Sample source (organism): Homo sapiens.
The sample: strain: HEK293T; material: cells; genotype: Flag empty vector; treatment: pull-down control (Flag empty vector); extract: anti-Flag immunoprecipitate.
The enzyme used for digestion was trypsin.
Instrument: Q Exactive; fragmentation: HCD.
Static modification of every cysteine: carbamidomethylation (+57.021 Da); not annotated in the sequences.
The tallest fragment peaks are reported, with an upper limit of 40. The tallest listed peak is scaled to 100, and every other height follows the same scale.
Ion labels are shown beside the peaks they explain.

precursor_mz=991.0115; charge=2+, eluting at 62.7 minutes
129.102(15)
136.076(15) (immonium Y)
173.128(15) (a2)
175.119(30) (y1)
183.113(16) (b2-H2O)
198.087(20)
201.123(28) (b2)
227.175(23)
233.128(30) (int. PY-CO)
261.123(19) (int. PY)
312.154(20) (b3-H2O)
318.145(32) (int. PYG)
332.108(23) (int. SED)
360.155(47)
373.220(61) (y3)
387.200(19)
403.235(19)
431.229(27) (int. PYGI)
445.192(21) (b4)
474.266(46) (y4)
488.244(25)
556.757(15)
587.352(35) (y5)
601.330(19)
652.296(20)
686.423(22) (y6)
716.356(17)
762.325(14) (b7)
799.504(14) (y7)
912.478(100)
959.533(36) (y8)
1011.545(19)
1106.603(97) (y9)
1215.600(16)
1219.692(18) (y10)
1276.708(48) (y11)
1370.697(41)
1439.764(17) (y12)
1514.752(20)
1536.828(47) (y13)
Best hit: LSEDPYGIFCLVLTPTR (prob. 99%)
Molecular formula: C90H141N21O27S | Calculated mass: 1980.0026 Da | Backbone bonds with an ion: 13 of 16 | Organism: Homo sapiens | Measured neutral mass: 1980.008 Da | Residues the ladder does not order: L1-S2, E3-D4, P15-T16